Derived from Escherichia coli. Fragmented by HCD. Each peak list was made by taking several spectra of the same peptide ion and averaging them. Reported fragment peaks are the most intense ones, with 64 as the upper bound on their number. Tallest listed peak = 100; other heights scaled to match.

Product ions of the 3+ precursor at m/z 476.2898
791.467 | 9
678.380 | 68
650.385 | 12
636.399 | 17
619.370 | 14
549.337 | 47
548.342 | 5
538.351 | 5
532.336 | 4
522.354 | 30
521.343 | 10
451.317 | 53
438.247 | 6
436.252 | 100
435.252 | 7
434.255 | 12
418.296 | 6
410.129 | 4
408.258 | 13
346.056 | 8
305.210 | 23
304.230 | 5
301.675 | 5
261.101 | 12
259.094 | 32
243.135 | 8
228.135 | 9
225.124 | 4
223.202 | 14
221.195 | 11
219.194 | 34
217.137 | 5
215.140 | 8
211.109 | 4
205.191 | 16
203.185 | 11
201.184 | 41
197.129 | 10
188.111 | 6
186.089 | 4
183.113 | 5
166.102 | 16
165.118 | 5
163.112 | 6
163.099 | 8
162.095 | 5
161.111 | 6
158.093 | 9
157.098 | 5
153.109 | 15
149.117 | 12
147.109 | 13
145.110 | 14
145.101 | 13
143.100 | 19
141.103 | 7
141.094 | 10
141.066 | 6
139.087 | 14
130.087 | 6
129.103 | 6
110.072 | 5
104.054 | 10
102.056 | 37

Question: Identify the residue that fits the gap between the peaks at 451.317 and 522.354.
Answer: The gap comes to 71.037. The residue that fits is alanine (A), residue mass 71.037.

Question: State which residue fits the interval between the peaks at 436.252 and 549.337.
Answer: The difference is 113.085, which corresponds to leucine or isoleucine (L/I), residue mass 113.084.

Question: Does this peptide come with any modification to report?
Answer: Modified: yes (an iTRAQ 8-plex tag on the N-terminus and an iTRAQ 8-plex tag on K7).

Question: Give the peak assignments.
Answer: b1 (436.25), b3 (678.38), y1 (451.32), b2 (549.34), immonium E (102.06), y2 (522.35), whole tag (305.21), y3 (636.40), y3-NH3 (619.37), a1 (408.26), a3 (650.39), a2 (521.34), immonium M (104.05), b4 (791.47), int(NA-CO) (158.09), int(LN) (228.14), int(LE) (243.14), int(LE-CO) (215.14), int(LE-H2O) (225.12), int(NA) (186.09)

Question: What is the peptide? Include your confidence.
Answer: (+304.21)-MLELNAK(+304.21)
Match probability: 99%

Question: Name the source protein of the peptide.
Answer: Isochorismatase family protein YecD (yecD, P0ADI7), residues 1 to 7.